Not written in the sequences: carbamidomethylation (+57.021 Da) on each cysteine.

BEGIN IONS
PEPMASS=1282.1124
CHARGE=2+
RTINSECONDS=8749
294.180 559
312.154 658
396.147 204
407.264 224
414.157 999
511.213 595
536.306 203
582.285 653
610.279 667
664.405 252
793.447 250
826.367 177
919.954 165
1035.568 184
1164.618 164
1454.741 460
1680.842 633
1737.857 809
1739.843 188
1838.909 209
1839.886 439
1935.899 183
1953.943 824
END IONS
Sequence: (pyro)-QTSGGPVDTGPEYQQELEKELFK 0.99
Modifications: cyclisation to pyroglutamate on the N-terminus; Formula: C113H171N27O41; Error: -0.9 ppm; Explained intensity: 92%; Residues whose order the peaks leave open: Q1-G5, P11-E12, Y13-Q15, E16-L17, F22-K23
What each peak is: 294.180: y2, 312.154: int(PVD), 396.147: b5-H2O, 407.264: y3, 414.157: b5, 511.213: b6, 536.306: y4, 582.285: a7, 610.279: b7, 664.405: y5, 793.447: y6, 826.367: b9, 919.954: y15++, 1035.568: y8, 1454.741: y11, 1680.842: y13, 1737.857: y14, 1838.909: y15, 1935.899: y16-H2O, 1953.943: y16

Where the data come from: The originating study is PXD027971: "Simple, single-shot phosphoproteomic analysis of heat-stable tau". The study covers Macaca mulatta and Rattus norvegicus. The sample: material: dorsolateral prefrontal cortex; time: 7 years of age; age group: young; extract: heat-stable fraction, total lysate (unenriched). Protease for the digest: trypsin. The mass spectrometer was Q Exactive.